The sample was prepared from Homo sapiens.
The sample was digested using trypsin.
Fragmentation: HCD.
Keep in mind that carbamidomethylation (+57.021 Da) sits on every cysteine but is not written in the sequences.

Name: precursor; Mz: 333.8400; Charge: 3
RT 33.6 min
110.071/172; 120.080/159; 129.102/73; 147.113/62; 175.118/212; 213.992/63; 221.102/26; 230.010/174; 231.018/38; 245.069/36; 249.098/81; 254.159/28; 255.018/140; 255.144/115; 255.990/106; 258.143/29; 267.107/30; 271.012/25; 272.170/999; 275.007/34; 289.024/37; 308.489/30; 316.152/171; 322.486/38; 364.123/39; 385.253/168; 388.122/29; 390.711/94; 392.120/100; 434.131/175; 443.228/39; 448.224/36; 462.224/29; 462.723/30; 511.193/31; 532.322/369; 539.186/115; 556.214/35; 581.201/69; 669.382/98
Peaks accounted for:
ion	m/z
y_2	272.170
y_4	532.322
y_1	175.118
imm H	110.071
y_3	385.253
imm F	120.080
y_2-NH3	255.144
y_5	669.382
y_7 2+	443.228
internal Q(deam)H	267.107
y_2-H2O	254.159
Match: NSQ(deam)HFLPR, probability 50%; or NSQHFLPR selected as M+1, probability 25%; or N(deam)SQHFLPR, probability 10%
Protein: DNA replication complex GINS protein PSF1 (GINS1, Q14691)
Observed mass: 998.498 Da